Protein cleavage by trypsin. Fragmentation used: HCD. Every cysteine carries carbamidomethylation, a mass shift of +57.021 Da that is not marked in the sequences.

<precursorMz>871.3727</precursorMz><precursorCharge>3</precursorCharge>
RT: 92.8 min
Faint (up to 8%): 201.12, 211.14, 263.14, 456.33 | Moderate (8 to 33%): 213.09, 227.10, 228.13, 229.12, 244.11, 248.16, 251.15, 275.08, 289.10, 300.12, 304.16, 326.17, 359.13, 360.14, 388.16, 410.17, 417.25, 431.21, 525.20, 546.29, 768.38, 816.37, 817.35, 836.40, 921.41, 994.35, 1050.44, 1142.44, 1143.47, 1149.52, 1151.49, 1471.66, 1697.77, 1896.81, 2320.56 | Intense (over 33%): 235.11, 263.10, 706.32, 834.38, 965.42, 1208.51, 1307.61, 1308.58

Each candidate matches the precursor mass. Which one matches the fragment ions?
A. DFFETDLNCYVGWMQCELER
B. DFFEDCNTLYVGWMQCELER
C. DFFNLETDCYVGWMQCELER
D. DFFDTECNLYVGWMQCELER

Candidate D, DFFDTECNLYVGWMQCELER.

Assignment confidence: 99%
Ion assignments: [(1208.51, "y9"), (965.42, "y7"), (235.11, "a2"), (834.38, "y6"), (706.32, "y5"), (1307.61, "y10"), (263.10, "b2"), (1151.49, "y8"), (1142.44, "b9"), (244.11, "int GW"), (817.35, "y6-NH3"), (546.29, "y4"), (417.25, "y3"), (275.08, "int CN"), (1697.77, "y13"), (816.37, "y6-H2O"), (388.16, "int CNL"), (525.20, "b4"), (410.17, "b3"), (228.13, "int NL"), (304.16, "y2")]